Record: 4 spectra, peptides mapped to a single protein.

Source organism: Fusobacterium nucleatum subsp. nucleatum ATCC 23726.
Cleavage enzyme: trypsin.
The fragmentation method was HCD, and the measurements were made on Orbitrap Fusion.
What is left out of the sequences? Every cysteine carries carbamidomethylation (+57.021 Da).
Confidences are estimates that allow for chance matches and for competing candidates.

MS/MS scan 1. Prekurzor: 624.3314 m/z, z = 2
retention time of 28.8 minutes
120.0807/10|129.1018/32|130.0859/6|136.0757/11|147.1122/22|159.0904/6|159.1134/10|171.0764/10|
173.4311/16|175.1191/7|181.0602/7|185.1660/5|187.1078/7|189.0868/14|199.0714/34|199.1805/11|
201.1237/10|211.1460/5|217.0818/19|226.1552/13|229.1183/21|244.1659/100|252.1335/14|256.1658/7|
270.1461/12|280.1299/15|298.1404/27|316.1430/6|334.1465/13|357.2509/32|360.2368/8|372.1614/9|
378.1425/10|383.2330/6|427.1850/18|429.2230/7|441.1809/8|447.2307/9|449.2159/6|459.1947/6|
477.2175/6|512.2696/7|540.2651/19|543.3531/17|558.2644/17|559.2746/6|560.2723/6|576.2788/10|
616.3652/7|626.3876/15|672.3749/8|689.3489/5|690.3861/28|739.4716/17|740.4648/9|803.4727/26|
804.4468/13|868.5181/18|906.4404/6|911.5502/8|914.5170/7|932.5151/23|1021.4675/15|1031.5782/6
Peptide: ESVELM(+15.99)SVLPK
P(correct): 99%
Annotation: y1-H2O = 129.1018; y1-NH3 = 130.0859; y1 = 147.1122; internal SV-CO = 159.1134; internal SV = 187.1078; a2 = 189.0868; b2-H2O = 199.0714; internal VE-CO = 201.1237; internal LP = 211.1460; b2 = 217.0818; y2-H2O = 226.1552; internal VE = 229.1183; y2 = 244.1659; b3-H2O = 298.1404; internal M(+15.99)SV = 334.1465; y3 = 357.2509; b4-H2O = 427.1850; internal LM(+15.99)SV = 447.2307; b5-H2O = 540.2651; y5 = 543.3531; y6-CH4SO = 626.3876; y6-H2O = 672.3749; y6 = 690.3861; y7-CH4SO = 739.4716; y7 = 803.4727; y8-CH4SO = 868.5181; y8 = 932.5151; y9 = 1031.5782

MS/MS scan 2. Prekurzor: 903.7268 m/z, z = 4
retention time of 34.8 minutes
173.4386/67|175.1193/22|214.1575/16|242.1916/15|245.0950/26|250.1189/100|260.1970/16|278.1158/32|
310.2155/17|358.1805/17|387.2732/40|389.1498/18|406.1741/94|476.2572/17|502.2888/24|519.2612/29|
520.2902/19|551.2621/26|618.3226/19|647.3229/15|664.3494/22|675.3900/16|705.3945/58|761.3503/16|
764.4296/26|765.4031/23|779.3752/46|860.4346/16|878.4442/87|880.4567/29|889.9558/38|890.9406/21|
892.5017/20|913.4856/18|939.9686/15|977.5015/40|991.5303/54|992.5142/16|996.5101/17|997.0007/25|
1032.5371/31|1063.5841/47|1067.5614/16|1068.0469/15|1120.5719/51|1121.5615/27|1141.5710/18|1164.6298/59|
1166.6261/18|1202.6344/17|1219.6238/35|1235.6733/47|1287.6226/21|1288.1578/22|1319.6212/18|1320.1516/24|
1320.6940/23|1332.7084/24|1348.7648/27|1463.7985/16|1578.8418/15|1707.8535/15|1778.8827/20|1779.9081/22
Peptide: NYQLLTLKPM(+15.99)IFAANVAEDDLATGNKYVDLVR
P(correct): 99%
Annotation: y1 = 175.1193; a2 = 250.1189; b2 = 278.1158; internal PM(+15.99)I = 358.1805; y3 = 387.2732; b3-NH3 = 389.1498; b3 = 406.1741; y4 = 502.2888; b4 = 519.2612; internal PM(+15.99)IFAA = 647.3229; y6 = 764.4296; y16++ = 889.9558; y18++ = 996.5101; y9 = 1063.5841; y20++ = 1067.5614; y10 = 1164.6298; y31+++ = 1166.6261; y11 = 1235.6733; y12 = 1348.7648; y13 = 1463.7985; y14 = 1578.8418; y15 = 1707.8535; y16 = 1778.8827

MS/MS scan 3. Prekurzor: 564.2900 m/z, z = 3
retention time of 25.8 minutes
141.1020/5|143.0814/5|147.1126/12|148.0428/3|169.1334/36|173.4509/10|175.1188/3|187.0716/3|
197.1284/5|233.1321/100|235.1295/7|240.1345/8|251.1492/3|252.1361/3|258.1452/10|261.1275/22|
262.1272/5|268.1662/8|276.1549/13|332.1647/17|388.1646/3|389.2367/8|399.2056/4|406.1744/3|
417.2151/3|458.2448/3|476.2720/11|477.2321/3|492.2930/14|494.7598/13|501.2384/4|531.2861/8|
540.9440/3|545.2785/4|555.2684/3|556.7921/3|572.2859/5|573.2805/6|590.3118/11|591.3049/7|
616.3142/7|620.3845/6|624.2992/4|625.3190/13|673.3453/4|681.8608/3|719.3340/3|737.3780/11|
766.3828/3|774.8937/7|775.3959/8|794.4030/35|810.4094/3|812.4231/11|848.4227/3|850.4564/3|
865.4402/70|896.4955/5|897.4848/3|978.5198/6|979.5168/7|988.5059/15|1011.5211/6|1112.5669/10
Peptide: AAGEIHTDFEKGFIR
P(correct): 99%
Annotation: b2 = 143.0814; y1 = 175.1188; y4 = 492.2930; y9++ = 556.7921; y10-H2O++ = 616.3142; y5 = 620.3845; y10++ = 625.3190; y11-NH3++ = 673.3453; y11++ = 681.8608; y12-H2O++ = 737.3780; y13-NH3++ = 766.3828; y13++ = 774.8937; y13++ isotope = 775.3959; y14++ = 810.4094; y7 = 896.4955; y8 = 1011.5211; y9 = 1112.5669
Probable second peptide in the scan: M(+15.99)IAGFNSIEK (2+, m/z 563.28): y1 = 147.1126; b2 = 261.1275; y2 = 276.1549; b3 = 332.1647; y3 = 389.2367; y4 = 476.2720; y5 = 590.3118; y7 = 794.4030; y8 = 865.4402; y9 = 978.5198

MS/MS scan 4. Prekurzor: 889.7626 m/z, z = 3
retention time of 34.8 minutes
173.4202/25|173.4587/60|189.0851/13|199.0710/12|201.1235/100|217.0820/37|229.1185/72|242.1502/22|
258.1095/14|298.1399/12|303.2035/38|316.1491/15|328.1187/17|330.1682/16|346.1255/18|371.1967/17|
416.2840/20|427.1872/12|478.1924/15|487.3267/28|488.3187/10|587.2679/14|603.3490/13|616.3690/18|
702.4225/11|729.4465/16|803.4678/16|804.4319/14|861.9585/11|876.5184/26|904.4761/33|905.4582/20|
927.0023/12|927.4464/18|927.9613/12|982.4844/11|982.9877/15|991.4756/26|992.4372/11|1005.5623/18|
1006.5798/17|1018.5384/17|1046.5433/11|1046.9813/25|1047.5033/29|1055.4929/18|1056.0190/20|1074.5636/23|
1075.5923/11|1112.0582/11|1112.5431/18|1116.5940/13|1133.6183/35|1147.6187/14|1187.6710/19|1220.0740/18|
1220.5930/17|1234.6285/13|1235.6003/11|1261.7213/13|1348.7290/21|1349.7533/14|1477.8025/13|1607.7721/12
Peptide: VESELQEMDEESKQEFLEALGVK
P(correct): 99%
Annotation: internal ES-CO = 189.0851; internal ES-H2O = 199.0710; a2 = 201.1235; internal ES = 217.0820; b2 = 229.1185; internal LQ = 242.1502; internal QE = 258.1095; b3-H2O = 298.1399; y3 = 303.2035; b3 = 316.1491; internal SEL = 330.1682; internal ESE = 346.1255; y4 = 416.2840; b4-H2O = 427.1872; y5 = 487.3267; y6 = 616.3690; y7 = 729.4465; y8 = 876.5184; y17-H2O++ = 982.4844; y17-H2O++ isotope = 982.9877; y17++ = 991.4756; y9 = 1005.5623; y18-NH3++ = 1046.9813; y18++ = 1055.4929; y19++ = 1112.0582; y10-NH3 = 1116.5940; y10 = 1133.6183; y21++ = 1220.0740; y11 = 1261.7213; y12 = 1348.7290; y13 = 1477.8025

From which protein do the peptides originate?
Ribosome-binding ATPase YchF (ychF, D5RB30).

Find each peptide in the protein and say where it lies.
ESVELMSVLPK (157-167), NYQLLTLKPMIFAANVAEDDLATGNKYVDLVR (193-224), VESELQEMDEESKQEFLEALGVK (241-263), AAGEIHTDFEKGFIR (305-319).

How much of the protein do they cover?
The peptides cover 81 of the 364 residues, i.e. 22%.